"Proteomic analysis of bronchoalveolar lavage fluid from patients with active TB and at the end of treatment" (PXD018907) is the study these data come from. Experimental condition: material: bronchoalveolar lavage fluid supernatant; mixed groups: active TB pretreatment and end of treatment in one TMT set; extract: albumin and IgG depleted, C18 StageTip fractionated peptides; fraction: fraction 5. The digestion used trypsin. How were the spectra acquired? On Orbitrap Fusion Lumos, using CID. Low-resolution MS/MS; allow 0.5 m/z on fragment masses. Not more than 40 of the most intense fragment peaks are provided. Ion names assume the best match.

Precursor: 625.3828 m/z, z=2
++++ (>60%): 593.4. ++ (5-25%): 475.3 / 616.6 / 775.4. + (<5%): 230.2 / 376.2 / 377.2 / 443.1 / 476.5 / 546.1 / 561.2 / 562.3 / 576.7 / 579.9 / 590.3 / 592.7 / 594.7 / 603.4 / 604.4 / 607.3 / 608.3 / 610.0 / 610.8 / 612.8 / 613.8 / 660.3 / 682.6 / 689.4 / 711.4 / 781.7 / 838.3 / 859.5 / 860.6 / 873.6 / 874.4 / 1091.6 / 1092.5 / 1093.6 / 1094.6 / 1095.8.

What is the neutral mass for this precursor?
1248.751 Da, where the mass equals 2 times (m/z − 1.00728).

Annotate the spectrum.
* 376.2 = y1
* 475.3 = y2
* 689.4 = y4
* 775.4 = b5
* 616.6 = prec-18^2
* 476.5 = y2 13C

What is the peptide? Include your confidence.
(tmt)-M(ox)AIVDVK(tmt) (confidence 99%)

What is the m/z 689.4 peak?
You are looking at y4 at m/z 689.4, which corresponds to the last 4 residues (VDVK), charge 1+.

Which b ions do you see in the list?
b5.

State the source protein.
Alpha-2-macroglobulin (A2M, P01023), residues 1378 to 1384 (shared; other genes: 1).